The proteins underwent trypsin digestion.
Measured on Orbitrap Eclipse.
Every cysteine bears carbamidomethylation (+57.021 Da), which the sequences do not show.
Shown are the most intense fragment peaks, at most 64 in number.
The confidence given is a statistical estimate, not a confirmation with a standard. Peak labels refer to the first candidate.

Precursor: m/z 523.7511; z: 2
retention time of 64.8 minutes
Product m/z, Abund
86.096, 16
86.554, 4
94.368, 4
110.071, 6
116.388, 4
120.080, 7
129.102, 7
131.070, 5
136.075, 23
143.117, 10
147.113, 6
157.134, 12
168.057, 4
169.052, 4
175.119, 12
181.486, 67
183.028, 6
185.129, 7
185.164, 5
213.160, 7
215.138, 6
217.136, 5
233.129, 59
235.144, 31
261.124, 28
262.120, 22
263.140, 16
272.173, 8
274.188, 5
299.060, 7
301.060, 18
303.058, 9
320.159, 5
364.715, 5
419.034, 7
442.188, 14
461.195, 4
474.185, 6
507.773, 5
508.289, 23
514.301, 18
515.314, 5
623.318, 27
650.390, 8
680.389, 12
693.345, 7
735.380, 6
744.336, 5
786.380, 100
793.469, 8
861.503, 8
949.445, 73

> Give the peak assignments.
  175.12 y1
  274.19 y2
  508.29 y4
  623.32 y5
  786.38 y6
  949.45 y7
  261.12 b2
  233.13 a2
  120.08 Imm-F
  136.08 Imm-Y

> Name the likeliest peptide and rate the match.
PYYDSFVR
Certainty: 99%

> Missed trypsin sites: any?
Missed sites: 0.

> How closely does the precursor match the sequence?
Theoretical m/z 523.7507; mass error +0.7 ppm.

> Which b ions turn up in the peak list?
b2.